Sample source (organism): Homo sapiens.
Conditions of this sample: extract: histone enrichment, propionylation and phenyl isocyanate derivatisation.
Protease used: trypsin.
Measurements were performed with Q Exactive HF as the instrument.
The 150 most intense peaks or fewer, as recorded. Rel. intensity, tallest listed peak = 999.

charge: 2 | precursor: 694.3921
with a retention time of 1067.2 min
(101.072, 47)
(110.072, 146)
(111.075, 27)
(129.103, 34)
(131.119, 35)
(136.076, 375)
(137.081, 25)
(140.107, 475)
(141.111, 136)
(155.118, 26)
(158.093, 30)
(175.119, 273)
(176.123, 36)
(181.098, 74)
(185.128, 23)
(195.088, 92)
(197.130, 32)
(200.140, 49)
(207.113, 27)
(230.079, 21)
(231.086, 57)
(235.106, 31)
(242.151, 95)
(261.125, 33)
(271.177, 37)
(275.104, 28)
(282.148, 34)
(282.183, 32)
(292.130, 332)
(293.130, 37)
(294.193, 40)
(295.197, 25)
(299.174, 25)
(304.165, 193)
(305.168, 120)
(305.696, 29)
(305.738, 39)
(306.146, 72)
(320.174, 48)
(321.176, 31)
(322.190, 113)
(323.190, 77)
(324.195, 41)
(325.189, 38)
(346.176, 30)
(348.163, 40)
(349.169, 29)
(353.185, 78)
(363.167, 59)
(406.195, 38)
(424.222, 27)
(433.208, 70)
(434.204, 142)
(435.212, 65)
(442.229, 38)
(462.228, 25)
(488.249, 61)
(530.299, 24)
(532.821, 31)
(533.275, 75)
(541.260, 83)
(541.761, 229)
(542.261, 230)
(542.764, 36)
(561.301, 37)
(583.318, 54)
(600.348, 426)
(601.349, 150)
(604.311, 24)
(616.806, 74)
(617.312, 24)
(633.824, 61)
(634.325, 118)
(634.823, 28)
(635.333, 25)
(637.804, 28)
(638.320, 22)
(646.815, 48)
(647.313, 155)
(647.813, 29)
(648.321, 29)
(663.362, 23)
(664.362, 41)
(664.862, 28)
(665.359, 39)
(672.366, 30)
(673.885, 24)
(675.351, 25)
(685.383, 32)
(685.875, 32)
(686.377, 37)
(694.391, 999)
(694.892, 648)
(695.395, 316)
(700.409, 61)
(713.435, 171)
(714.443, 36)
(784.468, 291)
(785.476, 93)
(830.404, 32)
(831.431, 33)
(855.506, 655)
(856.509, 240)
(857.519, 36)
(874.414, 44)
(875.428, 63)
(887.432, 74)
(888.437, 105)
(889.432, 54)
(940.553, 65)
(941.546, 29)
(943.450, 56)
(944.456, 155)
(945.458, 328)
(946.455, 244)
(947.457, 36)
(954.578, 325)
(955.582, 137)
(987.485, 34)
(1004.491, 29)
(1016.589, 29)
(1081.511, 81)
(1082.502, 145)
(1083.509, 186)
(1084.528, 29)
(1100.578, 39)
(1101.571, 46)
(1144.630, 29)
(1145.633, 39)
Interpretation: AAYQVAALPK[+56.0262]GSR
Est. probability: 90%
Also possible: none in contention
Molecular formula: C62H102N18O18; Precursor mass error: +5.5 ppm; Matched intensity: 48%; Bond coverage: 7 of 12; From protein: 2-iminobutanoate/2-iminopropanoate deaminase (RIDA, P52758); Location: 108-120; Organism: Homo sapiens; Neutral mass: 1386.770 Da; Order taken from the database: A1-Y3, P9-S12
Fragment annotation:
694.391 → parent 2+
855.506 → y8
694.892 → parent 2+ M+1
600.348 → y5
136.076 → imm. Y
954.578 → y9
695.395 → parent 2+ M+2
784.468 → y7
175.119 → y1
856.509 → y8 M+1
713.435 → y6
601.349 → y5 M+1
434.204 → b4
955.582 → y9 M+1
242.151 → internal-VAA
785.476 → y7 M+1
533.275 → b5
306.146 → b3
363.167 → internal-AYQ
583.318 → y5-NH3
101.072 → imm. Q
686.377 → parent-NH3 2+ M+1
714.443 → y6 M+1
176.123 → y1 M+1
857.519 → y8 M+2
282.183 → internal-ALP
685.383 → parent-H2O 2+
685.875 → parent-NH3 2+
532.821 → y10-H2O 2+
158.093 → y1-NH3
137.081 → imm. Y M+1
675.351 → b7
299.174 → internal-QVA
604.311 → b6